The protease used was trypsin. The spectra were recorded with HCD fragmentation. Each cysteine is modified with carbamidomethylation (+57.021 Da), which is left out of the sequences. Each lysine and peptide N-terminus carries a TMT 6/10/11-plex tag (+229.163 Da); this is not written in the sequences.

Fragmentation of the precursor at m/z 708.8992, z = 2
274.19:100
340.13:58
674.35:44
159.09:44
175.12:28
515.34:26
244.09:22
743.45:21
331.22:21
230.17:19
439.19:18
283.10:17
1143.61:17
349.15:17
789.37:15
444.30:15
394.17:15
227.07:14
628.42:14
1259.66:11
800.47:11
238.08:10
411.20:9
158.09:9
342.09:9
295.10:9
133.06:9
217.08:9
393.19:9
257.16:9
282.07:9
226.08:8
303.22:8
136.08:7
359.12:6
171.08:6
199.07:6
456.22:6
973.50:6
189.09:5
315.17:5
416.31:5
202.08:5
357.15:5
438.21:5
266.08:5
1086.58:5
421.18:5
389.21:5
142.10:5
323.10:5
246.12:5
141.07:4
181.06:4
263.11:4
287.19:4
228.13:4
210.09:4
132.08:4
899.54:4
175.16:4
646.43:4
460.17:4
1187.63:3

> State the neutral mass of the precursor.
1415.784 Da; that is (m/z − 1.00728) times 2.

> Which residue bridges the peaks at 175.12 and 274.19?
The residue mass of valine (V) is 99.07, which matches the gap of 99.07.

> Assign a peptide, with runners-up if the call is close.
TIALN(+0.98)GVEDVR
Match confidence: confident, 99%
Lower-ranked matches: -

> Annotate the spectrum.
158.09 y(1)-17, 175.12 y(1), 230.17 cleaved tag, 257.16 y(2)-17, 274.19 y(2), 303.22 a(1), 331.22 b(1), 389.21 y(3), 416.31 a(2), 444.30 b(2), 515.34 b(3), 628.42 b(4), 674.35 y(6), 743.45 b(5), 789.37 y(7), 800.47 b(6), 899.54 b(7), 973.50 y(9), 1086.58 y(10), 1143.61 b(9)

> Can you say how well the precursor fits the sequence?
The theoretical m/z is 708.8984, which gives an error of +1.1 ppm.

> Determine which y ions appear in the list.
y1, y2, y3, y6, y7, y9 and y10.

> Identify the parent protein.
Mitochondrial import inner membrane translocase subunit TIM50 (TIMM50, Q3ZCQ8), residues 285 to 295.

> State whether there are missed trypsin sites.
Missed cleavages: none.